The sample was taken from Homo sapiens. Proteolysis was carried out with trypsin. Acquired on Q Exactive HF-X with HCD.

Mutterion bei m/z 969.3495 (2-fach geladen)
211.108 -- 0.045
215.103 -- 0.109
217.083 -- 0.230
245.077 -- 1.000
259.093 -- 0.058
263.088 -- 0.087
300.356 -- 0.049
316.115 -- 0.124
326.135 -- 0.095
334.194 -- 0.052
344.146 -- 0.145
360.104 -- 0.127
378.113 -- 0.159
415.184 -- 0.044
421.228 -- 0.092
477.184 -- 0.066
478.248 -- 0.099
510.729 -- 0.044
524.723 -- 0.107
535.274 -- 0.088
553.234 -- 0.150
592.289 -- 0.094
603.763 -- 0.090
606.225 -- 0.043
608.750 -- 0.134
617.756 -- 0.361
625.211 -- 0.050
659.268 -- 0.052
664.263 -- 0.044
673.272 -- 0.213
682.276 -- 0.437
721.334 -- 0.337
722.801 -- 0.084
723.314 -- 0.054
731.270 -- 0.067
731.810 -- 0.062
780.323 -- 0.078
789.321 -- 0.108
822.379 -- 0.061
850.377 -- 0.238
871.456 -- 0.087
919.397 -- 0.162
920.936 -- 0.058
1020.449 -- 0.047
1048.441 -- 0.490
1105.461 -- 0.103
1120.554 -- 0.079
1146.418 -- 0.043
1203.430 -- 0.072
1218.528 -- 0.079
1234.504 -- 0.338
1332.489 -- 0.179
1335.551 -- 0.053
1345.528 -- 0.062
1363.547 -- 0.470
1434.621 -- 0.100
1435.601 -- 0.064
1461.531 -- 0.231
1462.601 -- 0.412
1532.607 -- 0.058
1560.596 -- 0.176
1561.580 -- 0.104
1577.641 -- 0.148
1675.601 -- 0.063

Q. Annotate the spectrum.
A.
- y2 +ED, 263.088
- y3 +D, 378.113
- y4 +V, 477.184
- y5 +E, 606.225
- b4, 334.194
- b5 +S, 421.228
- b6 +G, 478.248
- b7 +G, 535.274
- b8 +G, 592.289
- b9 +E, 721.334
- b10 +E, 850.377
- b12 +S(ph)E, 1146.418
- b13 +G, 1203.430
- b14 +E, 1332.489
- b15 +E, 1461.531
- b15(2+), 731.270
- b16 +V, 1560.596
- b17 +D, 1675.601
- y2-H2O, 245.077
- y3-H2O, 360.104
- b11-H3PO4, 919.397
- b12-H3PO4, 1048.441
- b12-H3PO4(2+), 524.723
- b13-H3PO4, 1105.461
- b13-H3PO4(2+), 553.234
- b14-H3PO4, 1234.504
- b14-H3PO4(2+), 617.756
- b15-H3PO4, 1363.547
- b15-H3PO4(2+), 682.276
- b16-H3PO4, 1462.601
- b16-H3PO4(2+), 731.810
- b17-H3PO4, 1577.641
- b17-H3PO4(2+), 789.321
- a10, 822.379
- a16, 1532.607
- internal VD, 215.103
- internal EE, 259.093
- internal GEE, 316.115
- internal EVD-H2O, 326.135
- internal EVD, 344.146
- internal GEEV, 415.184

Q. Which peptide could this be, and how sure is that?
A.
* R(+6)GGGSGGGEES(ph)EGEEVDED: fairly confident

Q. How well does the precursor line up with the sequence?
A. Expected m/z 969.3524; deviation -3.0 ppm.

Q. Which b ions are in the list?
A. b4, b5, b6, b7, b8, b9, b10, b12, b13, b14, b15, b16 and b17.

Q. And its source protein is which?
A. Transcriptional regulator protein Pur-beta (PURB, Q96QR8), residues 294 to 312.